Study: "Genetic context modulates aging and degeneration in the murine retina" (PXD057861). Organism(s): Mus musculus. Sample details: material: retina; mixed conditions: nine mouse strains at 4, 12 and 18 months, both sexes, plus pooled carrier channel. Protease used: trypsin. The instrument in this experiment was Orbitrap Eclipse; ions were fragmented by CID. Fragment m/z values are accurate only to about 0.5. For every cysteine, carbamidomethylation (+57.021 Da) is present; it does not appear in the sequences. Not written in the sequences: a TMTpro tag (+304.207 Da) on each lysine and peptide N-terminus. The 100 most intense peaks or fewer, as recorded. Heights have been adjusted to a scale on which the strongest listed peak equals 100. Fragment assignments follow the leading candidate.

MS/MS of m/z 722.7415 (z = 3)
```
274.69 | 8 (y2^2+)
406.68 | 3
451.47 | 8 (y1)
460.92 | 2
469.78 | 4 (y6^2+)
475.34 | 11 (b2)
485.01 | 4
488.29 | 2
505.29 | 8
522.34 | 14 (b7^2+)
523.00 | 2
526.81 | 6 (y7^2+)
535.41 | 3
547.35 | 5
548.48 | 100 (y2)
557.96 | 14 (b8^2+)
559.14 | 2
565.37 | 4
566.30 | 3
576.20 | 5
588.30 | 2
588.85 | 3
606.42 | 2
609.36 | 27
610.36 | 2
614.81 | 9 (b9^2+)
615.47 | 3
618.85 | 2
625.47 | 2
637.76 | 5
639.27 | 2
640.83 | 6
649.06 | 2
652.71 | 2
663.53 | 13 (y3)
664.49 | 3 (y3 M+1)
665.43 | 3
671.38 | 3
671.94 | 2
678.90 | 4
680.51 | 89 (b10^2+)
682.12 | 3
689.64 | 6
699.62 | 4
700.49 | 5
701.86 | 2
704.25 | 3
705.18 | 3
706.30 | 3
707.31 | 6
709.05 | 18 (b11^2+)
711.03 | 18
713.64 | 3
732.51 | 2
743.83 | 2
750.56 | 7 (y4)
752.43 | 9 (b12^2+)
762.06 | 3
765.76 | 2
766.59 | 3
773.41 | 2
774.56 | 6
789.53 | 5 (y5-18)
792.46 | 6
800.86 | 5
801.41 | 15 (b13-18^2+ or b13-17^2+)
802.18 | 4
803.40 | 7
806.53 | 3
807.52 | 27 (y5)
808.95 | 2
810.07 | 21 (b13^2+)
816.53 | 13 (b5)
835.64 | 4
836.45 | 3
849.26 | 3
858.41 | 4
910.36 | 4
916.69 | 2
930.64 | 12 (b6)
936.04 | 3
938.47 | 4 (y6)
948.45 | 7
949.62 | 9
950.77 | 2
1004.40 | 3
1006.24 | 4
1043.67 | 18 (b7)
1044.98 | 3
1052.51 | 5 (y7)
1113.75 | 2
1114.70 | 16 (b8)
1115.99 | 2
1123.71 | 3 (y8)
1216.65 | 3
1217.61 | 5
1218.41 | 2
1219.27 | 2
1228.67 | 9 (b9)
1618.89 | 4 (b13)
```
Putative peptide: GLLDINIANMGSDPK - secure, 99%
Modifications: only the fixed ones | Calculated mass: 2165.2011 Da | Cleavages seen: 11 of 14 | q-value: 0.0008